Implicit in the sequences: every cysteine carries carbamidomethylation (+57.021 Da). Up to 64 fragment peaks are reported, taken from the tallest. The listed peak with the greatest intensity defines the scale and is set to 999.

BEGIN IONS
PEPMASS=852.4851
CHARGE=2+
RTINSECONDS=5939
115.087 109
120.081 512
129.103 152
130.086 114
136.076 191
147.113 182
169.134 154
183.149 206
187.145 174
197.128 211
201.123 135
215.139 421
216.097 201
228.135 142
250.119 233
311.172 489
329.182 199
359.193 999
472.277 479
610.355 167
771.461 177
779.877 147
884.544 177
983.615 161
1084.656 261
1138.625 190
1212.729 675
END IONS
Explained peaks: y1 +K 147.113, y3 +PD 359.193, y4 +L 472.277, y7 +SVI 771.461, y8 +L 884.544, y9 +V 983.615, y10 +T 1084.656, y12 +GA 1212.729, b2 +IT 215.139, b3 +N 329.182, y1-H2O 129.103, y1-NH3 130.086, b2-H2O 197.128, b3-H2O 311.172, a2 187.145, int TV 201.123, int TN 216.097, imm(Y) 136.076
Best match: ITNYGATVLSVILPDK
Estimated probability: 0.99
Modified residues: none
Molecular formula: C78H130N18O24
Matched intensity: 74%
Bond coverage: 10 of 15
Source protein: Aldose 1-epimerase (LOC101249166, A0A3Q7FPQ1)
Organism: Solanum lycopersicum
Observed mass: 1702.956 Da
Residues whose order the peaks leave open: I1-T2, G5-A6, S10-I12, P14-D15

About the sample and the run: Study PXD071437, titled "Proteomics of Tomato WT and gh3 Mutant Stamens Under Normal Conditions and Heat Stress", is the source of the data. In terms of species, the sample is from Solanum lycopersicum. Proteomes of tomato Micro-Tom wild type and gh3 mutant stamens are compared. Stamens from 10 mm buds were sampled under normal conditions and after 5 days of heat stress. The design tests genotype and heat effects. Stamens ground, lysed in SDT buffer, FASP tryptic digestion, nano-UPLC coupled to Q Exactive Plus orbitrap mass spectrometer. Experimental condition: strain: Micro-Tom; material: stamens from 10 mm floral buds. The sample was digested using trypsin.